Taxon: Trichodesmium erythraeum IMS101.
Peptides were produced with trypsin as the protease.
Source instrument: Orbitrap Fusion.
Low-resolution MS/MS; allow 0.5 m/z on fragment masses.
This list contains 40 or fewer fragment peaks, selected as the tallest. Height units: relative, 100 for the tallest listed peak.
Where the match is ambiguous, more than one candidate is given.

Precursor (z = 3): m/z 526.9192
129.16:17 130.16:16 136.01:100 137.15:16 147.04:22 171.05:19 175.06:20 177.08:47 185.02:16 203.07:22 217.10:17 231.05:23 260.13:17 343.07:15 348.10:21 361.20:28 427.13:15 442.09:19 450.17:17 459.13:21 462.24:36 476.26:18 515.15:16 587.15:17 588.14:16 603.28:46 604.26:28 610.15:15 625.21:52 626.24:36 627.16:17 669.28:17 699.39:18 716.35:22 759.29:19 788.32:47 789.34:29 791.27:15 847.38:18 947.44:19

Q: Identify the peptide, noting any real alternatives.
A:
1. NTDQQGFYYTTLK: confident, 99%

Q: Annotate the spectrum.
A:
136.01 → immonium Y
147.04 → y1
260.13 → y2
361.20 → y3
442.09 → b4-NH3
459.13 → b4
462.24 → y4
587.15 → b5
610.15 → b10^2
625.21 → y5
788.32 → y6
789.34 → y6 13C
791.27 → b7